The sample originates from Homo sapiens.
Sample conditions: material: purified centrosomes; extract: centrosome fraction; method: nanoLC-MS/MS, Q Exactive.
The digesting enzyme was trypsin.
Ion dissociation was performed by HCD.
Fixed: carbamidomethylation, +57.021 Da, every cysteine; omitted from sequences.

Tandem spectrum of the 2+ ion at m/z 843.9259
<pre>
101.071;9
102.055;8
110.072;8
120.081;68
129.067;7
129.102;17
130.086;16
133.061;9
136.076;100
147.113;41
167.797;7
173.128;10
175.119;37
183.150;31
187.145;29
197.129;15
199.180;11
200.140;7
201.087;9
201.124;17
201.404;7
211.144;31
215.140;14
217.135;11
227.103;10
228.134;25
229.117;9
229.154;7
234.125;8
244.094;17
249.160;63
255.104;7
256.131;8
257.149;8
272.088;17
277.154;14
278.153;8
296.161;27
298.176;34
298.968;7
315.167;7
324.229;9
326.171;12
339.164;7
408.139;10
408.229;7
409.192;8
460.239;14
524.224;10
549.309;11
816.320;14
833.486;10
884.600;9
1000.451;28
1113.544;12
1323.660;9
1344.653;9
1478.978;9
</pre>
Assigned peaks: 147.11 [y1 +K] | 278.15 [y2 +M] | 409.19 [y3 +M] | 524.22 [y4 +D] | 816.32 [y6 +YE] | 1000.45 [y8 +LA] | 1113.54 [y9 +L] | 1323.66 [y11 +PL] | 277.15 [b2 +YL] | 129.10 [y1-18] | 130.09 [y1-17] | 249.16 [a2] | 298.18 [LSP internal] | 324.23 [PLL internal] | 408.14 [YED internal] | 102.06 [imm. E] | 136.08 [imm. Y]
Proposed sequence: YLSPLLLAYEDMMK 0.99
Calculated mass: 1685.8409 Da; Matched intensity: 41%; Protein: Centrosomal protein of 89 kDa (CEP89, Q96ST8); Protein's organism: Homo sapiens; Precursor neutral mass: 1685.837 Da; Residues the ladder does not order: Y1-L2, P4-L5, L7-A8, Y9-E10